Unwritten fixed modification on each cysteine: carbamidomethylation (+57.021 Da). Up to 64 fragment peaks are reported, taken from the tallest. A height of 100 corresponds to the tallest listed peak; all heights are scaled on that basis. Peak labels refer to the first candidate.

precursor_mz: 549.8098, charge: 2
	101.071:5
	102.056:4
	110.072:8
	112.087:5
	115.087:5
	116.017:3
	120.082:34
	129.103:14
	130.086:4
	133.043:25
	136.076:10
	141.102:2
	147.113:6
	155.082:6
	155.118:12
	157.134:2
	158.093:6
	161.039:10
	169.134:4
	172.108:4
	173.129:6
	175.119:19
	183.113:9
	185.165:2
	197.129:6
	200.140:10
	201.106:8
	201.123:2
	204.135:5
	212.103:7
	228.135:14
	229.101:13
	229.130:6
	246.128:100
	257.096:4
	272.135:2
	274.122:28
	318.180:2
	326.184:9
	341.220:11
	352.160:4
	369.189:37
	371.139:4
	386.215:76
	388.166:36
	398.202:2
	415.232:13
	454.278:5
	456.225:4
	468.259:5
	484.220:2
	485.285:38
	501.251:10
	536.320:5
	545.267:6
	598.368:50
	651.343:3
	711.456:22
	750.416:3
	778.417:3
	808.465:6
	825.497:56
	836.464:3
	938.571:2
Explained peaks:
- immonium R-NH3, 112.087
- a1, 133.043
- int(PG), 155.082
- y1-NH3, 158.093
- int(VP-CO), 169.134
- y1, 175.119
- int(VP), 197.129
- int(LN-CO), 200.140
- int(PGG), 212.103
- int(LN), 228.135
- a2, 246.128
- y3-NH3, 272.135
- b2, 274.122
- int(LNL), 341.220
- y4-NH3, 369.189
- b3-NH3, 371.139
- y4, 386.215
- b3, 388.166
- y5-NH3, 468.259
- b4-NH3, 484.220
- y5, 485.285
- b4, 501.251
- y6, 598.368
- y7, 711.456
- y8-NH3, 808.465
- y8, 825.497
Best candidate: CLNLLVPGGR - 0.99
PTMs: only the fixed ones
Molecular formula: C47H83N15O13S
Calculated mass: 1097.6015 Da
Precursor error: +3.2 ppm
Bonds covered: 6 of 9
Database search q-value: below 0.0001
Source protein: N-6 DNA methylase (FUT82_08430, A0A0B7H098)
Position in protein: 539-548
Neutral mass: 1097.605 Da

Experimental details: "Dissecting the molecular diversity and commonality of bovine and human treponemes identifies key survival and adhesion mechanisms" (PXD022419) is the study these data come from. Experimental condition: material: cell pellet. enzyme=trypsin. The spectra were recorded on Q Exactive.